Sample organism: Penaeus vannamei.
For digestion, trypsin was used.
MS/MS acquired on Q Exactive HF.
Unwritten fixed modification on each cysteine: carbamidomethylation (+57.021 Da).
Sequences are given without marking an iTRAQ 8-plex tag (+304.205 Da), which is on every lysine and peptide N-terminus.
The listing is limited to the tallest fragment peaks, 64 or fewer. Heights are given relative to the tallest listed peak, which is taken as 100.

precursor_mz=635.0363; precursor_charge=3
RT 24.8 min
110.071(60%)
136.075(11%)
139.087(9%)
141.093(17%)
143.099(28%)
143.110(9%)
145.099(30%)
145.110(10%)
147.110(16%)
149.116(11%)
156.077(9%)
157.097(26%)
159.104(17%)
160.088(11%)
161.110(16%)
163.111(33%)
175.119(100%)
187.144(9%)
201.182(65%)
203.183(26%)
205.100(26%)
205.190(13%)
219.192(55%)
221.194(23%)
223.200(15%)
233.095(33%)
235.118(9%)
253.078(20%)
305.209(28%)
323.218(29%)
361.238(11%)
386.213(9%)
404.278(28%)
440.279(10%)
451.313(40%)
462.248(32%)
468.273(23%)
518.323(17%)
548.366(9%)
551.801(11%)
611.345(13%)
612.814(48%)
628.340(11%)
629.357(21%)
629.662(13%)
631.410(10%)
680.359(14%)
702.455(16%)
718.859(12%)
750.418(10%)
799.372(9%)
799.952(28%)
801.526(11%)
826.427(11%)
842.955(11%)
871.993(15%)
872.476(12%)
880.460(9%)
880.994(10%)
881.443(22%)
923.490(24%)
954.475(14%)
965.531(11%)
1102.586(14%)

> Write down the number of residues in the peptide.
Peptide length = 11 residues.

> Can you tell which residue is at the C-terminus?
Arginine, i.e. R.

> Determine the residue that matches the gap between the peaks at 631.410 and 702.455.
The match is alanine (A): gap 71.045, residue mass 71.037.

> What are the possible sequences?
VNLAVHEDKNR
How sure: near certain
Lower-ranked matches: nothing close

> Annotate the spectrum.
110.071 -> H immonium; 175.119 -> y1; 361.238 -> y3++; 404.278 -> b1; 518.323 -> b2; 551.801 -> y6++; 628.340 -> y8-NH3++; 629.357 -> parent-NH3+++; 631.410 -> b3; 702.455 -> b4; 750.418 -> y10++; 801.526 -> b5; 965.531 -> y5; 1102.586 -> y6

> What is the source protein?
Kinesin-like protein (C7M84_001927, A0A423TSE4), residues 159 to 169.